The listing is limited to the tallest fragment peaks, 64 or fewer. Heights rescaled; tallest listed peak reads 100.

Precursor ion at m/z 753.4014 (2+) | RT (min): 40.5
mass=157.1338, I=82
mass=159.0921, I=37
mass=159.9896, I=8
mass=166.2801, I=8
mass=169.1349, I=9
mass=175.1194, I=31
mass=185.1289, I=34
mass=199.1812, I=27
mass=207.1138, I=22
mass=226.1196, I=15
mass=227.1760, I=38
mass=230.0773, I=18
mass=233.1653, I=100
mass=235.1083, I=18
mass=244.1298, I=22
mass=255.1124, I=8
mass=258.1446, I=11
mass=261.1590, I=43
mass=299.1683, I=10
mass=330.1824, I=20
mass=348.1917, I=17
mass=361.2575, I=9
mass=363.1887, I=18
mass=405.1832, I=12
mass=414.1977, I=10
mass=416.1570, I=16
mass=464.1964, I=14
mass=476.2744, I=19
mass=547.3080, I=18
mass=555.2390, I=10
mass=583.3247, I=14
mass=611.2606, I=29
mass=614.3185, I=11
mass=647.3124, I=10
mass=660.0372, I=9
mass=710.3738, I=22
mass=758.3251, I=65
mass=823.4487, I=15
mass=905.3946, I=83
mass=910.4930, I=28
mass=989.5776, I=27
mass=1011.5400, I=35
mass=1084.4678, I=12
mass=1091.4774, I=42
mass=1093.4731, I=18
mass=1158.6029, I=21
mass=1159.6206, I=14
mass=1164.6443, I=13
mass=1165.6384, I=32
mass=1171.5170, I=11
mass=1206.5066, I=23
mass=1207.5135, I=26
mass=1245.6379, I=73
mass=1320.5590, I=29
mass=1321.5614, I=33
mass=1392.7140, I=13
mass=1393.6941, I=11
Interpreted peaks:
- 363.1887: y(3) +SEK
- 476.2744: y(4) +L
- 547.3080: y(5) +A
- 710.3738: y(6) +Y
- 823.4487: y(7) +L
- 910.4930: y(8) +S
- 1011.5400: y(9) +T
- 1158.6029: y(10) +F
- 1245.6379: y(11) +S
- 1392.7140: y(12) +F
- 261.1590: b(2) +IF
- 348.1917: b(3) +S
- 258.1446: y(2)-H2O
- 614.3185: y(11)-H2O(2+)
- 330.1824: b(3)-H2O
- 233.1653: a(2)
Plausible peptides: {"IFSFTSLYALSEK": "high"}
PTMs: none
Mass error: +4.6 ppm
Explained intensity: 33%
Backbone bonds with an ion: 10 of 12
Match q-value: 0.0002
Measured neutral mass: 1504.788 Da
Stretches of unproven order: S11-K13

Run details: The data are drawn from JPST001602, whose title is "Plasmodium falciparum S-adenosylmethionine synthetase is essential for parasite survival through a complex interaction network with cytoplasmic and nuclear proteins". Sample conditions: organism: Plasmodium falciparum; strain: NF54; extract: streptavidin pull-down of biotinylated proteins; method: nanoLC-MS/MS Orbitrap Exploris 480 DDA positive mode. Digestion protease: trypsin. Fragmentation | HCD.